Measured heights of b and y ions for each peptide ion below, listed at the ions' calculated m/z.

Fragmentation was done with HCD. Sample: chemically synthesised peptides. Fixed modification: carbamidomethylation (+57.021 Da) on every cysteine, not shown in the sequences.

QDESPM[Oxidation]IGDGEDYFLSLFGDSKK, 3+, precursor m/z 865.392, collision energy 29
147.113 30 y1
244.093 28 b2
275.208 8 y2
362.240 18 y3
373.135 21 b3
441.240 9 y8++
460.167 17 b4
477.267 9 y4
497.782 10 y9++
534.288 43 y5
571.316 7 y10++
652.848 11 y11++
681.357 54 y6
704.256 16 b6
710.361 8 y12++
774.883 7 y13++
794.441 29 y7
803.393 19 y14++
817.340 14 b7
860.907 6 y15++
881.473 100 y8
889.418 67 y16++
945.960 38 y17++
994.557 56 y9
1068.004 89 y19++
1111.520 27 y20++
1290.479 12 b12
1304.688 16 y11
1419.715 16 y12
1777.828 7 y16

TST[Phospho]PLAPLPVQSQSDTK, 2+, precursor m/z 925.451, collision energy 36
147.113 4 y1
248.160 14 y2
450.219 8 y4
495.249 10 y9++
578.278 8 y5
665.310 27 y6
793.369 18 y7
892.437 5 y8
989.490 100 y9
1102.574 11 y10
1199.627 85 y11
1270.664 25 y12
1383.748 4 y13
1480.801 6 y14

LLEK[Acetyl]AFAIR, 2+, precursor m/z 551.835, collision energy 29
175.119 13 y1
227.175 37 b2
288.203 8 y2
356.218 5 b3
359.240 20 y3
374.229 8 y6++
438.751 14 y7++
495.293 23 y8++
506.309 32 y4
526.324 5 b4
577.346 59 y5
597.361 4 b5
744.429 1 b6
747.451 45 y6
815.466 1 b7
876.494 100 y7
989.578 12 y8

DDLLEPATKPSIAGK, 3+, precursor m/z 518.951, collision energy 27
204.134 2 y2
231.061 18 b2
275.171 2 y3
344.145 15 b3
401.245 1 y8++
436.764 2 y9++
457.229 2 b4
485.290 100 y10++
549.811 25 y11++
572.340 9 y6
606.353 44 y12++
662.895 33 y13++
700.435 2 y7
720.409 1 y14++
801.483 3 y8
872.520 2 y9
969.573 14 y10

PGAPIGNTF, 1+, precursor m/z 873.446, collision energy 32
155.081 44 b2
226.119 30 b3
267.134 31 y2
323.171 33 b4
436.255 87 b5
493.277 30 b6
607.320 33 b7
648.335 100 y6
708.367 14 b8

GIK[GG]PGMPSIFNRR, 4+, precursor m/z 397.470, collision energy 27
171.113 4 b2
175.119 4 y1
207.129 2 b3++
297.172 15 y7+++
353.211 3 y5++
392.210 7 y10+++
396.727 20 y6++
413.251 5 b3
445.254 100 y7++
472.922 3 y11+++
510.774 4 y8++
539.285 13 y9++
567.325 9 b5
587.811 28 y10++
592.331 1 y4
698.365 3 b6

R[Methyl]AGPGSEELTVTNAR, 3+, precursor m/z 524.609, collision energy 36
175.119 13 y1
242.161 4 b2
246.156 6 y2
299.183 10 b3
335.169 2 b7++
360.199 13 y3
399.691 4 b8++
453.257 26 b5
461.247 87 y4
506.757 3 b10++
540.289 27 b6
560.315 60 y5
661.363 100 y6
669.331 57 b7
774.447 29 y7
798.374 100 b8
903.489 9 y8
911.458 12 b9
1012.506 4 b10

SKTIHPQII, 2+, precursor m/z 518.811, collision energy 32
132.102 25 y1
216.134 59 b2
245.186 27 y2
284.166 2 b5++
317.182 14 b3
332.692 3 b6++
373.245 6 y3
396.722 87 b7++
430.266 17 b4
453.264 43 b8++
470.297 98 y4
475.295 4 y8++
567.325 100 b5
607.356 21 y5
664.378 9 b6
720.440 10 y6
792.436 56 b7
821.488 88 y7
905.520 20 b8
949.583 2 y8

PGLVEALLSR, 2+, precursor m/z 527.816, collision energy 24
155.081 31 b2
175.119 4 y1
262.151 12 y2
268.166 57 b3
367.234 44 b4
375.235 17 y3
450.779 3 y8++
488.319 19 y4
496.277 21 b5
559.356 46 y5
567.314 8 b6
680.398 11 b7
688.399 100 y6
787.467 72 y7
793.482 7 b8
880.514 3 b9
900.551 25 y8
957.573 42 y9

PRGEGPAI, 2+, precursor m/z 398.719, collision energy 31
132.102 29 y1
249.127 4 b5++
254.161 5 b2
297.653 22 b6++
300.192 2 y3
311.183 1 b3
333.172 2 b7++
440.225 13 b4
497.247 100 b5
594.299 4 b6
665.337 50 b7